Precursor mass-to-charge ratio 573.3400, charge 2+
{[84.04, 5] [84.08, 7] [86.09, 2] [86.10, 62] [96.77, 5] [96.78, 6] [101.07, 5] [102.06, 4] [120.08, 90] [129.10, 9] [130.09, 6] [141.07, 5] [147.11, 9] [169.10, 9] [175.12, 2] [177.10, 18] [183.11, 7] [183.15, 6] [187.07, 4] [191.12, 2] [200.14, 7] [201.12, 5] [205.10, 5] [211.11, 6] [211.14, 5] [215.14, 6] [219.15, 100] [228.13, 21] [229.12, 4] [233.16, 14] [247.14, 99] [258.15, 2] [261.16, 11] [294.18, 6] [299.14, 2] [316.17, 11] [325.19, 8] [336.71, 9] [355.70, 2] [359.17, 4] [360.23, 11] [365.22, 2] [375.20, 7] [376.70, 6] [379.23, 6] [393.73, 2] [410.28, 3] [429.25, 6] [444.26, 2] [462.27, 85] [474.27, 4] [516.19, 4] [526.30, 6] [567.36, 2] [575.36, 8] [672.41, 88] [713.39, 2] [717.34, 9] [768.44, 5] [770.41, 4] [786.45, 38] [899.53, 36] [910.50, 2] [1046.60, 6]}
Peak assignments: 84.08 = immonium K-NH3 | 86.10 = immonium L/I | 120.08 = immonium F | 129.10 = y1-H2O | 130.09 = y1-NH3 | 147.11 = y1 | 169.10 = internal PA | 183.15 = internal PL-CO | 200.14 = internal LN-CO | 211.14 = internal PL | 219.15 = a2 | 228.13 = internal LN | 233.16 = internal FL-CO | 247.14 = b2 | 261.16 = internal FL | 294.18 = y2 | 316.17 = internal PAF | 325.19 = internal LNP | 336.71 = y6²⁺ | 360.23 = b3 | 365.22 = y3 | 375.20 = internal FLN | 379.23 = internal PLPA | 393.73 = y7²⁺ | 429.25 = internal LPAF | 444.26 = y4-H2O | 462.27 = y4 | 474.27 = b4 | 526.30 = internal PLPAF | 575.36 = y5 | 672.41 = y6 | 786.45 = y7 | 899.53 = y8 | 1046.60 = y9
Sequence: VFLNPLPAFK
ID confidence: 0.50
Runners-up: VFLNPIPAFK, probability 0.50
Mass alone cannot separate the I and L versions.
Precursor neutral mass: 1144.665 Da

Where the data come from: Proteins were subjected to digestion with trypsin. Mass spectrometer: Q Exactive. Fragmentation method: HCD.